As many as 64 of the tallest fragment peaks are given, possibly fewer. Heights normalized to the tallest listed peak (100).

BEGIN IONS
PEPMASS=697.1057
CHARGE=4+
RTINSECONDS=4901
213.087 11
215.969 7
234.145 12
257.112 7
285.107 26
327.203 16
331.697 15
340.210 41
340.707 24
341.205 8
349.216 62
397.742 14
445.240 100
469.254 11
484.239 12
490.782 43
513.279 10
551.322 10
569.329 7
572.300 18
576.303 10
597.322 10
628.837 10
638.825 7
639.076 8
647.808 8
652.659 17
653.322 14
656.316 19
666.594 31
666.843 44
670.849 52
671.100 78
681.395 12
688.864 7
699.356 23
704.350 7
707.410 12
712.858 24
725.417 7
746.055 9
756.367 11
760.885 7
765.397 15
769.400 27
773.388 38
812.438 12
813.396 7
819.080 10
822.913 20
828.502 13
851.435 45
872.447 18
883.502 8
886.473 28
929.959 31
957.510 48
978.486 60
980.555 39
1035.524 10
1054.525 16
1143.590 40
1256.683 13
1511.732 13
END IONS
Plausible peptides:
1. KPTTTM[Carbamidomethyl]IPDVDC[Carbamidomethyl]LLWAIGRDPNSK (prob. 65%)
2. [Carbamidomethyl]-KPTTTMIPDVDC[Carbamidomethyl]LLWAIGRDPNSK (prob. 5%)
Too few site-determining ions to place the modification firmly.
Measured neutral mass: 2784.394 Da
Labelled peaks under the best match: 213.09 = int PD; 234.15 = y2+; 327.20 = b3+; 445.24 = y4+; 572.30 = y10++; 628.84 = y11++; 652.66 = y17+++; 699.36 = b6-H2O+; 756.37 = y7-NH3+; 765.40 = y13++; 773.39 = y7+; 812.44 = b7-H2O+; 822.91 = y14++; 872.45 = y15++; 886.47 = y8+; 929.96 = y16++; 957.51 = y9+; 978.49 = y17++; 1035.52 = b18++; 1143.59 = y10+; 1256.68 = y11+; 1511.73 = b13-H2O+

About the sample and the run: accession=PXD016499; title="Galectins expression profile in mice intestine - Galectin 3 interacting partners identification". The sample material stems from Mus musculus. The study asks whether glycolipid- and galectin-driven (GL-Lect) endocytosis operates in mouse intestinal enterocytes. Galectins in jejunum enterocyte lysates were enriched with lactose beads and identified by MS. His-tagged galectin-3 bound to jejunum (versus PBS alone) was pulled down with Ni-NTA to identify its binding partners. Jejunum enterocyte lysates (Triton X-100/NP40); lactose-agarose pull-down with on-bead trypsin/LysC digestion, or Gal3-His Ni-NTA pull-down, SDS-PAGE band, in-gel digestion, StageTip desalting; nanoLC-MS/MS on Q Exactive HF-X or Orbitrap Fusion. The sample: strain: C57BL/6; material: jejunum enterocytes. Digested with trypsin. Tandem mass spectra were obtained by HCD.